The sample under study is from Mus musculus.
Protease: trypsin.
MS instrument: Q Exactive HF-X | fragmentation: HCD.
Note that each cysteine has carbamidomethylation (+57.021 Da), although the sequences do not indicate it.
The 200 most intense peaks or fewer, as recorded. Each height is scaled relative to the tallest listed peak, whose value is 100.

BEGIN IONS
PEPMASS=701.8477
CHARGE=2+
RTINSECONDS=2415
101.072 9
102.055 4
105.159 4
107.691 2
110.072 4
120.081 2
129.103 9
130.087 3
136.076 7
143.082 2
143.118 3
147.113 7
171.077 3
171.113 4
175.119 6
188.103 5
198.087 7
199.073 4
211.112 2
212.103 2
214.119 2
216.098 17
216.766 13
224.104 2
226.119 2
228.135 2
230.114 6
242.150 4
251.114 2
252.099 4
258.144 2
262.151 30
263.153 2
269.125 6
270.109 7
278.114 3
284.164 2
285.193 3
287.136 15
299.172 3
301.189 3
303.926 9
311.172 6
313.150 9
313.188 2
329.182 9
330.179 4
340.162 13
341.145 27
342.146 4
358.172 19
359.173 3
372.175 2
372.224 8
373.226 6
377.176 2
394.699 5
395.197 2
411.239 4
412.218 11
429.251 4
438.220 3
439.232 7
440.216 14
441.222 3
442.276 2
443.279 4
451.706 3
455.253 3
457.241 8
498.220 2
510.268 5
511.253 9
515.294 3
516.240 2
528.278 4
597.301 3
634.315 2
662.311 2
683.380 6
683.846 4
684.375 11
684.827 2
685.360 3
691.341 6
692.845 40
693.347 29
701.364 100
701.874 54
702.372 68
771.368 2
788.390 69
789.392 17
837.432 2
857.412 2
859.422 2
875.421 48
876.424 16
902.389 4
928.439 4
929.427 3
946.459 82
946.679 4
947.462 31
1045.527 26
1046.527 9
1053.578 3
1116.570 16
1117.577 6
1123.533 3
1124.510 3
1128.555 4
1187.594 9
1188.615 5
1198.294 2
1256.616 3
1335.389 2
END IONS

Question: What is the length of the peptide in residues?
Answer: 15 residues.

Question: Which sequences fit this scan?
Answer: QSAAVASPGGSIDSR
Estimated probability: 0.99

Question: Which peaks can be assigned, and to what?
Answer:
y1 +R	175.12
y2 +S	262.15
y3 +D	377.18
y6 +GSI	634.32
y7 +G	691.34
y8 +P	788.39
y8++	394.70
y9 +S	875.42
y9++	438.22
y10 +A	946.46
y11 +V	1045.53
y12 +A	1116.57
y13 +A	1187.59
b2 +QS	216.10
b3 +A	287.14
b4 +A	358.17
b5 +V	457.24
b6 +A	528.28
y8-NH3	771.37
y9-H2O	857.41
y10-NH3	929.43
y14-H2O	1256.62
b2-H2O	198.09
b2-NH3	199.07
b3-H2O	269.13
b3-NH3	270.11
b4-H2O	340.16
b4-NH3	341.15
b5-H2O	439.23
b5-NH3	440.22
b6-H2O	510.27
b6-NH3	511.25
b7-H2O	597.30
b13-H2O	1123.53
a1	101.07
a2	188.10
a4	330.18
precursor-H2O++	692.85
int(AA)	143.08
int(AV-CO)	143.12
int(AV)	171.11
int(PGG)	212.10
int(SAA)	230.11
int(AAV)	242.15
int(VAS)	258.14
int(ASPG)	313.15
int(AAVA)	313.19
int(SAAV)	329.18
int(PGGSI)	412.22
y2 isotope	263.15
b4-NH3 isotope	342.15
b4 isotope	359.17
y8++ isotope	395.20
b5-NH3 isotope	441.22
precursor-H2O++ isotope	693.35
y8 isotope	789.39
y9 isotope	876.42
y10 isotope	947.46
y11 isotope	1046.53
y12 isotope	1117.58

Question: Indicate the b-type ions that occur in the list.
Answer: b2, b3, b4, b5 and b6.

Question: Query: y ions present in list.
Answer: y1, y2, y3, y6, y7, y8, y9, y10, y11, y12 and y13.